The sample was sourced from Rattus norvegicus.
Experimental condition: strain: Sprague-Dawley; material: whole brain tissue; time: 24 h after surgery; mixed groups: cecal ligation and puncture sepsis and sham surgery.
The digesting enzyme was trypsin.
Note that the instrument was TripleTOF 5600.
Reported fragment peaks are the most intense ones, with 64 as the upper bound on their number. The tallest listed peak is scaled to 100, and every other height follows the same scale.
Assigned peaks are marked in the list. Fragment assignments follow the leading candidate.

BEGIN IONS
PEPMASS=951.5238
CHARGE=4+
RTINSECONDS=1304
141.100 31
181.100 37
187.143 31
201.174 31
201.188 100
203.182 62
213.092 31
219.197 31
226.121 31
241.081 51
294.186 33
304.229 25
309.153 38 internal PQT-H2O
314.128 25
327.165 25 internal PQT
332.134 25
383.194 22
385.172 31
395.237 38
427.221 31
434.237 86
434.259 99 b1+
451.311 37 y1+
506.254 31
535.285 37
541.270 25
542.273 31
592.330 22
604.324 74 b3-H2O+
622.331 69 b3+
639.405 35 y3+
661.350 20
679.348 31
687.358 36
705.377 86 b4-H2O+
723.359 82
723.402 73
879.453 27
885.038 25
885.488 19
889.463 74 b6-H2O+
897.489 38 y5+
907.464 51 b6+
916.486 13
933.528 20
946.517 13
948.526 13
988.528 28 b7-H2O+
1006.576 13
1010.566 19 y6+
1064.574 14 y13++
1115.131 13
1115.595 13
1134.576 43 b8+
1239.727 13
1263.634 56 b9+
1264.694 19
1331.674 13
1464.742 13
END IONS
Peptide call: [+304.2054]-ETSTPSVQEPTLTETEPQTK[+304.2054]LEETSK[+304.2054], fairly confident, 90%
Modifications: an iTRAQ 8-plex tag on the N-terminus, an iTRAQ 8-plex tag on K20 and an iTRAQ 8-plex tag on K26
Calculated monoisotopic mass: 3802.0140 Da
Cleavages seen: 10 of 25
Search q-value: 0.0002
Protein match: Microtubule-associated protein 2 (Map2, P15146)
Protein positions: 422-447
Taxon: Rattus norvegicus
Observed mass: 3802.066 Da